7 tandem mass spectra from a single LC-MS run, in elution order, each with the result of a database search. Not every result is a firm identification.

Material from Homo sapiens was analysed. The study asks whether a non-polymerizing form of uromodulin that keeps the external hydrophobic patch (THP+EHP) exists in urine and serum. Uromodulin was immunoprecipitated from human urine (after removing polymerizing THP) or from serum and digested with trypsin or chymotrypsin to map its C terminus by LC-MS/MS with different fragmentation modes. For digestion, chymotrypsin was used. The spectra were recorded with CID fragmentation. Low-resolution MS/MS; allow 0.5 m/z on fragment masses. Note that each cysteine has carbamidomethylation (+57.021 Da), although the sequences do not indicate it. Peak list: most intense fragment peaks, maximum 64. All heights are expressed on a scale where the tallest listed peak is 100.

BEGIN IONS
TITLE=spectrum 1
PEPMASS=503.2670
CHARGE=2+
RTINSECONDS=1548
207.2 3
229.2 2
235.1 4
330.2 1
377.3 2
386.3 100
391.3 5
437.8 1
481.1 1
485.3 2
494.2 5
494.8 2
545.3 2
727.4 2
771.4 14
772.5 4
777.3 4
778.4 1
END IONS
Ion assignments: 229.2 is y2 | 330.2 is y3 | 771.4 is y7 | 386.3 is y7(2+) | 235.1 is b2 | 777.3 is b7 | 377.3 is y7-H2O(2+) | 207.2 is a2 | 494.2 is parent-H2O(2+) | 772.5 is y7 isotope | 778.4 is b7 isotope
Matches:
1. AYPESKTPL, 99%
Calculated monoisotopic mass: 1004.5179 Da | Taxon: Homo sapiens

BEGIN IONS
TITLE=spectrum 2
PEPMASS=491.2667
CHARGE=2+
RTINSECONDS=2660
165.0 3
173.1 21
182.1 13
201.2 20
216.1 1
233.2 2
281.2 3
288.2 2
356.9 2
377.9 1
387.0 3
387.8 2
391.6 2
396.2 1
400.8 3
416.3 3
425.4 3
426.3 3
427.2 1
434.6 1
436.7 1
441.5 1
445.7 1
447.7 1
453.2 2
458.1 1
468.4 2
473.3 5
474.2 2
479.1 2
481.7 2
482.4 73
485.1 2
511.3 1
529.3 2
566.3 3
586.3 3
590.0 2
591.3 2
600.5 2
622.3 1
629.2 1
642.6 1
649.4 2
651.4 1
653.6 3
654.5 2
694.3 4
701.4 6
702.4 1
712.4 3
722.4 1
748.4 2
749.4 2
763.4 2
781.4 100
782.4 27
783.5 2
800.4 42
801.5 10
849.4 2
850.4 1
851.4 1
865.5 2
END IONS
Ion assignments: 182.1 is y1 | 281.2 is y2 | 566.3 is y5 | 694.3 is y6 | 781.4 is y7 | 201.2 is b2 | 416.3 is b4 | 529.3 is b5 | 586.3 is b6 | 701.4 is b7 | 800.4 is b8 | 165.0 is y1-NH3 | 173.1 is a2 | 482.4 is parent-H2O(2+) | 702.4 is b7 isotope | 782.4 is y7 isotope | 801.5 is b8 isotope
Matches:
1. SLSKLGDVY, 99%
Calculated monoisotopic mass: 980.5179 Da

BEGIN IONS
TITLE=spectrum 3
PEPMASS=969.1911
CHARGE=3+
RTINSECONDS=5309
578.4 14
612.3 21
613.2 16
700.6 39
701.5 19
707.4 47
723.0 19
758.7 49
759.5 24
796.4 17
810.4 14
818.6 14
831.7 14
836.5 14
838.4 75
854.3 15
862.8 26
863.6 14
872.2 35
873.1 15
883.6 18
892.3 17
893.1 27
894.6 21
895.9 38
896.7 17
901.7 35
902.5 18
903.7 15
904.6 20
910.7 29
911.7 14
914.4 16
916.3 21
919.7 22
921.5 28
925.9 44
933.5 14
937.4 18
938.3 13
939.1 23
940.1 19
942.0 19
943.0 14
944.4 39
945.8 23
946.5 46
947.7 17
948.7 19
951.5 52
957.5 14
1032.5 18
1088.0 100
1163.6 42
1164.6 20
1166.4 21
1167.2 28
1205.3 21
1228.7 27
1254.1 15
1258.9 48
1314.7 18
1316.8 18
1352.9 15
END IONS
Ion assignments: 892.3 is y10 | 1163.6 is y13 | 796.4 is y17(2+) | 1314.7 is b14 | 836.5 is b17(2+) | 872.2 is b18(2+) | 1316.8 is b28(2+) | 957.5 is b10-NH3 or y21-H2O(2+) | 1164.6 is y13 isotope
Matches:
1. LVTVSSASTKGPSVFPLAPSSKSTSGGTAAL, 60%

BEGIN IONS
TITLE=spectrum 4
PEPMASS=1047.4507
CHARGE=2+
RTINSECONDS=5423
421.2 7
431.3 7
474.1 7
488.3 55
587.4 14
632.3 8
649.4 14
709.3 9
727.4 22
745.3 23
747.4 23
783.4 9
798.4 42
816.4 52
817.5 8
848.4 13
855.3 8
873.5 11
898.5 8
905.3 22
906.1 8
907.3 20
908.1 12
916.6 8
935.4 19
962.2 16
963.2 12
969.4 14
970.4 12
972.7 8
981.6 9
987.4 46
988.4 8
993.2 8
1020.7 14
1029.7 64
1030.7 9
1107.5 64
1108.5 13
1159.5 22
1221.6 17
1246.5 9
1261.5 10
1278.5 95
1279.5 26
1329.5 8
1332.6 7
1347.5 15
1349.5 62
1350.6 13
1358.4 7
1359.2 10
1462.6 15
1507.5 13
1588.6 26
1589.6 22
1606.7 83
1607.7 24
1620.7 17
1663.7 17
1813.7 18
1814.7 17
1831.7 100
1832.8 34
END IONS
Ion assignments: 431.3 is y4 | 488.3 is y5 | 587.4 is y6 | 747.4 is y7 | 848.4 is y8 | 935.4 is y9 | 1107.5 is y11 | 1221.6 is y12 | 1278.5 is y13 | 1349.5 is y14 | 1462.6 is y15 | 1620.7 is y17 | 474.1 is b4 | 632.3 is b6 | 745.3 is b7 | 816.4 is b8 | 873.5 is b9 | 987.4 is b10 | 1159.5 is b12 | 1246.5 is b13 | 1347.5 is b14 | 1507.5 is b15 | 1606.7 is b16 | 1663.7 is b17 | 1831.7 is b19 | 1261.5 is y13-NH3 | 1332.6 is y14-NH3 | 727.4 is b7-H2O | 798.4 is b8-H2O | 855.3 is b9-H2O | 969.4 is b10-H2O | 1329.5 is b14-H2O | 1588.6 is b16-H2O | 1813.7 is b19-H2O | 817.5 is b8 isotope | 988.4 is b10 isotope | 1108.5 is y11 isotope | 1279.5 is y13 isotope | 1350.6 is y14 isotope | 1607.7 is b16 isotope | 1832.8 is b19 isotope
Matches:
1. SCPEGTLAGNGN(+0.98)STCVGPAPF, 95%
Calculated monoisotopic mass: 2092.8830 Da | Taxon: Homo sapiens

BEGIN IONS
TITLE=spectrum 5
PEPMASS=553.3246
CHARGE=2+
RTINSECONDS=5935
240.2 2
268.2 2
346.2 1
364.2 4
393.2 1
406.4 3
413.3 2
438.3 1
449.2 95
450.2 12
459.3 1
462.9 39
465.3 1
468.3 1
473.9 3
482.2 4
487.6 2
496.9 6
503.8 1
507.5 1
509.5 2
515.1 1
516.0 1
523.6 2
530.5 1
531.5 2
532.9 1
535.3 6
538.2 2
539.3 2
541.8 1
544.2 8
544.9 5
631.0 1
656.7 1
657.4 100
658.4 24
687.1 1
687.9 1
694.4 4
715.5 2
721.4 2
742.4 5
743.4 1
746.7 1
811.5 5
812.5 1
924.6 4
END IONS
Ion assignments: 449.2 is y4 | 742.4 is y7 | 364.2 is b3 | 657.4 is b6 | 811.5 is b8 | 406.4 is b8(2+) | 924.6 is b9 | 462.9 is b9(2+) | 450.2 is y4 isotope | 658.4 is b6 isotope | 743.4 is y7 isotope | 812.5 is b8 isotope
Matches:
1. HLLPPVPGLY, 90%
Calculated monoisotopic mass: 1104.6332 Da | Taxon: Homo sapiens

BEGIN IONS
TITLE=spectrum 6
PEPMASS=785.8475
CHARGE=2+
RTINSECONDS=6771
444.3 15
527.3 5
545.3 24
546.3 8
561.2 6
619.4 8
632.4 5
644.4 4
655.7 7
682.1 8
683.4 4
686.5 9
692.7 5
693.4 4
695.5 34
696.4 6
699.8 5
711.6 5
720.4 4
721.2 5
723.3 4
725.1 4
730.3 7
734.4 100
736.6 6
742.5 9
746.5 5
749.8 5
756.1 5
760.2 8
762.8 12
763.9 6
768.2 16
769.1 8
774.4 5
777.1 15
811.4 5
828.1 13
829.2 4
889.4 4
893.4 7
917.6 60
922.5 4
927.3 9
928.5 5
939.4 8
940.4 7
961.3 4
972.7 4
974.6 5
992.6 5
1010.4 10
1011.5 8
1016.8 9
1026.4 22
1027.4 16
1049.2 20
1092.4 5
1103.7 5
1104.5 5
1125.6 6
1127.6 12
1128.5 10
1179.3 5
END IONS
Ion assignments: 682.1 is y6 | 811.4 is y7 | 939.4 is y8 | 1010.4 is y9 | 561.2 is b5 | 632.4 is b6 | 760.2 is b7 | 889.4 is b8 | 1011.5 is y9 isotope
Matches:
1. NLMAMAQETGDNLY, 80%

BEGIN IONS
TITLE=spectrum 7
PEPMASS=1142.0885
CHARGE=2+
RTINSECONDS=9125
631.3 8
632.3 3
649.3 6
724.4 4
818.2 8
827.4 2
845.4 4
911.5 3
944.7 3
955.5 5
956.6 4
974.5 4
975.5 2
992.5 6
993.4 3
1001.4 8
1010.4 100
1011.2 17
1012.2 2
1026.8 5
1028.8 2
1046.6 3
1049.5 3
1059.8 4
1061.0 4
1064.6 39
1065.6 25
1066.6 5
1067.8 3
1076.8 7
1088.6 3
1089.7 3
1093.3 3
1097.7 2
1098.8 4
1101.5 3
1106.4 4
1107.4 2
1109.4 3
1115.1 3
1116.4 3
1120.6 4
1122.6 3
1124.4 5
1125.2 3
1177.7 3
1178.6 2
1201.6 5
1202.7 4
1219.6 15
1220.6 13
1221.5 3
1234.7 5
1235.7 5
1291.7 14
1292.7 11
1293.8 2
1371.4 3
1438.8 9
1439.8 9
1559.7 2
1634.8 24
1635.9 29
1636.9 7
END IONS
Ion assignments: 724.4 is y7 | 1064.6 is y10 | 1177.7 is y11 | 1234.7 is y12 | 1291.7 is y13 | 1438.8 is y14 | 1634.8 is y16 | 818.2 is y16(2+) | 1010.4 is y20(2+) | 649.3 is b6 | 845.4 is b8 | 992.5 is b9 | 1049.5 is b10 | 1219.6 is b12 | 1559.7 is b15 | 1046.6 is y10-H2O | 631.3 is b6-H2O | 827.4 is b8-H2O | 974.5 is b9-H2O | 1088.6 is b11-H2O | 1201.6 is b12-H2O | 993.4 is b9 isotope | 1065.6 is y10 isotope | 1178.6 is y11 isotope | 1202.7 is b12-H2O isotope | 1220.6 is b12 isotope | 1292.7 is y13 isotope | 1439.8 is y14 isotope | 1635.9 is y16 isotope
Matches:
1. YTPTGEPVFGGLPQN(+0.98)ASLIAHL, 80%
2. YTPTGEPVFGGLPQ(+0.98)NASLIAHL, 10%
Taxon: Homo sapiens